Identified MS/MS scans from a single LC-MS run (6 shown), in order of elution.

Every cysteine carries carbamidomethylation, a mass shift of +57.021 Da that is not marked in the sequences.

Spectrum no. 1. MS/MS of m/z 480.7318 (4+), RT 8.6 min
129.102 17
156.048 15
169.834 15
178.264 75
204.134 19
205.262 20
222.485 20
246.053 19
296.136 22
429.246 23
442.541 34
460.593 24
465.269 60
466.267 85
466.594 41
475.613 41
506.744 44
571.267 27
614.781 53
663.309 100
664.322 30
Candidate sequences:
  ASHVAQPSENGKDEQHGK as its M+1 isotope [90%]
Labelled peaks:
ion	m/z
y(1)-H2O	129.102
y(2)	204.134
b(3)	296.136
y(12)³⁺	442.541
y(9)²⁺	506.744
y(10)²⁺	571.267
y(11)²⁺	614.781
y(12)²⁺	663.309

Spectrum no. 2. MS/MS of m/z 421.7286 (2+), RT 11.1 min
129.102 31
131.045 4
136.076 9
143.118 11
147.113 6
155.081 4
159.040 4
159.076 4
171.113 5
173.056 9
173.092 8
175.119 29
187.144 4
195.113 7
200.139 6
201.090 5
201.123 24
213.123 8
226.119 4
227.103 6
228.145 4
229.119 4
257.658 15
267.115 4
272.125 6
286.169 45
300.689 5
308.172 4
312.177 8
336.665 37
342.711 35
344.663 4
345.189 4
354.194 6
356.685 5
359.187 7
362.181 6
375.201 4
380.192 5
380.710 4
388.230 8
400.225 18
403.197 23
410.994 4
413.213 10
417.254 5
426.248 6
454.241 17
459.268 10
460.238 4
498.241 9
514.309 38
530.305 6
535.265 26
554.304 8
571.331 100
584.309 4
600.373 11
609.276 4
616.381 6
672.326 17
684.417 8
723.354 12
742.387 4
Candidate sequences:
  [Carbamyl]-DIGPNKR [85%]
Labelled peaks:
ion	m/z
a(1)	131.045
int(IG-CO)	143.118
int(GP)	155.081
b(1)	159.040
int(IG)	171.113
y(1)	175.119
y(4)²⁺	257.658
b(2)	272.125
y(5)²⁺	286.169
y(6)²⁺	342.711
precursor-NH3²⁺	413.213
y(3)	417.254
y(4)	514.309
y(5)-NH3	554.304
y(5)	571.331
y(6)	684.417

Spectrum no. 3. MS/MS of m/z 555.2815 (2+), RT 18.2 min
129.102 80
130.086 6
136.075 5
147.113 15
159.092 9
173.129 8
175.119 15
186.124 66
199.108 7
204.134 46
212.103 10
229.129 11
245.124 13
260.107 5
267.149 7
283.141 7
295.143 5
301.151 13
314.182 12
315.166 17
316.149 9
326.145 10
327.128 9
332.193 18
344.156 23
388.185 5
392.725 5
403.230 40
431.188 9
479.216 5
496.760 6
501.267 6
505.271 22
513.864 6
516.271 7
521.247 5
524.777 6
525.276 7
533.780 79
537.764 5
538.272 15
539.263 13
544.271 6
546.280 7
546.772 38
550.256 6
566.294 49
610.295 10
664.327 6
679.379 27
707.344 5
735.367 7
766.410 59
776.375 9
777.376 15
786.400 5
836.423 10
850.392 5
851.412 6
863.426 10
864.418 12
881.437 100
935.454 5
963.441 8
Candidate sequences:
  [Carbamyl]-GKDSLYAQGK [85%]
Labelled peaks:
ion	m/z
y(1)-H2O	129.102
y(1)-NH3	130.086
immonium Y	136.075
y(1)	147.113
y(2)-H2O	186.124
y(2)	204.134
b(2)-NH3	212.103
b(2)	229.129
y(3)-H2O	314.182
y(3)-NH3	315.166
int(DSL)	316.149
b(3)-H2O	326.145
b(3)-NH3	327.128
y(3)	332.193
b(3)	344.156
y(4)	403.230
b(4)	431.188
int(DSLY)	479.216
y(9)-NH3²⁺	496.760
y(9)²⁺	505.271
b(5)	544.271
precursor-H2O²⁺	546.280
precursor-NH3²⁺	546.772
y(5)	566.294
y(6)	679.379
y(7)	766.410
y(8)-H2O	863.426
y(8)-NH3	864.418
y(8)	881.437

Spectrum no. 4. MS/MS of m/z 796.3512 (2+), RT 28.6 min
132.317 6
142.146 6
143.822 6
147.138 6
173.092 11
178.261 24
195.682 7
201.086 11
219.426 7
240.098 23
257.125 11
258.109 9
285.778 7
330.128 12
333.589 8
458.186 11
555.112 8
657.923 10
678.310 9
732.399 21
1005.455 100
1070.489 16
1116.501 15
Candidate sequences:
  AEEQQPTEEDVGMK as its M+1 isotope [90%]
Labelled peaks:
ion	m/z
a(2)	173.092
b(2)	201.086
int(EQ-H2O)	240.098
int(QQ)	257.125
int(EQ)	258.109
b(3)	330.128
b(4)	458.186
y(6)	678.310
y(9)	1005.455

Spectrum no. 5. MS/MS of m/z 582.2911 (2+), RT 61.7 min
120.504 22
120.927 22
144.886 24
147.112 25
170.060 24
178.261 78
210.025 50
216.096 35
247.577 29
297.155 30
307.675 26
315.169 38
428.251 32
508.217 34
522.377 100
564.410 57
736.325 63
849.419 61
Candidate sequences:
  [Carbamyl]-ATVLDLSCNK [85%]
Labelled peaks:
ion	m/z
y(1)	147.112
b(2)	216.096
b(3)-H2O	297.155
b(3)	315.169
b(4)	428.251
y(4)	508.217
y(6)	736.325
y(7)	849.419

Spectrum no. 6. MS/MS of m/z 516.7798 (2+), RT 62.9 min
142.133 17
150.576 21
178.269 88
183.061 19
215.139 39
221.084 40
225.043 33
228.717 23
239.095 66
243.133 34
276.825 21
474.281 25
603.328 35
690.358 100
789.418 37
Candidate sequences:
  ELVSELWR as its M+1 isotope [99%]
Labelled peaks:
ion	m/z
a(2)	215.139
b(2)	243.133
y(3)	474.281
y(4)	603.328
y(5)	690.358
y(6)	789.418

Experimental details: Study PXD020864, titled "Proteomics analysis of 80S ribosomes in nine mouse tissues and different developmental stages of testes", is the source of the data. This sample is of Mus musculus origin. 80S monosomes isolated; proteins extracted in urea buffer, trypsin digested, desalted on tC18 Sep-Pak; nanoLC (Easy-nLC 1200, PepMap C18 trap and 25 cm analytical column) coupled to Orbitrap Fusion Lumos. Sample details: material: testis; time: 4 weeks postnatal; extract: 80S ribosome (monosome) proteins. The protease used was trypsin. Mass spectrometer Orbitrap Fusion Lumos, fragmentation HCD.